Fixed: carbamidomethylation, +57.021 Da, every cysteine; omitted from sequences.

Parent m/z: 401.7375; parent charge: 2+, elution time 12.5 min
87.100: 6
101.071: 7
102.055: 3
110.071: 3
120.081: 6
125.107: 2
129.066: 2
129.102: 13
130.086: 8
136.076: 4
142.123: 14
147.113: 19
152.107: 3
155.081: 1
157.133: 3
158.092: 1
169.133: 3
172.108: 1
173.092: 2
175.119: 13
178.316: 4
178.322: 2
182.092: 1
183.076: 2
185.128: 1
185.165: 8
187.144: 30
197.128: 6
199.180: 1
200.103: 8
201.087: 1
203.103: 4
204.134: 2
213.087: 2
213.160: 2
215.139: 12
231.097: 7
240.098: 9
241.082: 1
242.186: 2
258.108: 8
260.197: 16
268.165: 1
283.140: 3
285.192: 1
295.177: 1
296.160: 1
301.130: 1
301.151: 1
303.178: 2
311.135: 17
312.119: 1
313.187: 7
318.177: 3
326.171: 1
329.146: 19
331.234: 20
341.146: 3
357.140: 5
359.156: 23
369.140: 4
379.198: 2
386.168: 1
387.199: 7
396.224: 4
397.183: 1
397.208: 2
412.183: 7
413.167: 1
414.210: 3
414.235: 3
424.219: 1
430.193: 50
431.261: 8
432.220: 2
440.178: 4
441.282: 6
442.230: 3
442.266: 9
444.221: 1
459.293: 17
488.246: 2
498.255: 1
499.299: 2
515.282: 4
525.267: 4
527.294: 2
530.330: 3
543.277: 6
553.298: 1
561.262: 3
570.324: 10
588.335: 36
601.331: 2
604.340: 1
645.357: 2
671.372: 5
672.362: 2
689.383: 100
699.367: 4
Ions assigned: 588.335 -> y5 | 187.144 -> a2 | 331.234 -> y3 | 147.113 -> y1 | 329.146 -> int EQA | 459.293 -> y4 | 311.135 -> int EQA-H2O | 260.197 -> y2 | 129.102 -> y1-H2O | 215.139 -> b2 | 570.324 -> y5-H2O | 442.266 -> y4-NH3 | 130.086 -> y1-NH3 | 101.071 -> immonium Q | 313.187 -> int QAL | 543.277 -> b5 | 441.282 -> y4-H2O | 197.128 -> b2-H2O | 515.282 -> a5 | 525.267 -> b5-H2O | 102.055 -> immonium E | 442.230 -> int IEQA | 242.186 -> y2-H2O | 326.171 -> b3-H2O
Candidates, best first:
- TIEQALK, 50%
- TLEQALK, 50%
I/L variants: identical fragment masses.
Measured neutral mass: 801.460 Da

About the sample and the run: Sample details: organism: Homo sapiens; method: Orbitrap Fusion Lumos, trypsin digest, EThcD. enzyme=trypsin. Fragment ions were generated by HCD.